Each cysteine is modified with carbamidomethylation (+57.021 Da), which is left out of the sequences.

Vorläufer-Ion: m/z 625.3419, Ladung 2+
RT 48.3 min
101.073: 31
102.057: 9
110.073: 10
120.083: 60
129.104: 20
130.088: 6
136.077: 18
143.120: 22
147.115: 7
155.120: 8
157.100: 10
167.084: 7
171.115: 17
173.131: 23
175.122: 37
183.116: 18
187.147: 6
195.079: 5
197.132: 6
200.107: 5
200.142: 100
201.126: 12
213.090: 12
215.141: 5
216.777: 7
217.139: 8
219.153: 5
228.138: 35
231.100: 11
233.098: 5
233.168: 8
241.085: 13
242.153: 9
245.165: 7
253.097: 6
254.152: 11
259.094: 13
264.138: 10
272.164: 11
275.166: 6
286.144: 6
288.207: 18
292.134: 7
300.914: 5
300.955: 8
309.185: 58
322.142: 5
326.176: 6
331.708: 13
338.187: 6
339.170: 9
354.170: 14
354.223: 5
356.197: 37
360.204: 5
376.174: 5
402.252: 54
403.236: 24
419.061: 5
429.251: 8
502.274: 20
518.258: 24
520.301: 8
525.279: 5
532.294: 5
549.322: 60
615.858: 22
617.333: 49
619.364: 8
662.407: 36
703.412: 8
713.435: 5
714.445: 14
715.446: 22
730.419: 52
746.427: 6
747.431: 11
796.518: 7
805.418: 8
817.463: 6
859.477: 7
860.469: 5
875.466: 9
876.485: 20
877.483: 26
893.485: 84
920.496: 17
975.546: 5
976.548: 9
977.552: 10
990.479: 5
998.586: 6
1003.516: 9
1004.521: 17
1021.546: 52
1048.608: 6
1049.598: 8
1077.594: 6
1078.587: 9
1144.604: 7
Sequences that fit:
1. NLQYIVDVER with an M+1 precursor (90%)
Mods: none | Monoisotopic mass: 1247.6510 Da | Intensity explained: 38% | Observed mass: 1248.669 Da (M+1 peak) | Order not fixed by the main ion series: N1-L2, V8-E9
Fragment annotation:
y(1): 175.122
y(3): 403.236
y(4): 518.258
y(5): 617.333
y(6): 730.419
y(7): 893.485
y(8): 1021.546
b(2): 228.138
b(3): 356.197
y(7)-H2O: 875.466
y(8)-NH3: 1004.521
y(8)-H2O^2: 502.274
b(3)-H2O: 338.187
b(3)-NH3: 339.170
a(2): 200.142
imm(Q): 101.073
imm(E): 102.057
imm(Y): 136.077

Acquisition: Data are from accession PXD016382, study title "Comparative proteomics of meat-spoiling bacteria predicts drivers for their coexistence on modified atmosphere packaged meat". Enzyme: trypsin. Fragmentation was carried out by HCD, with Q Exactive HF-X as the instrument.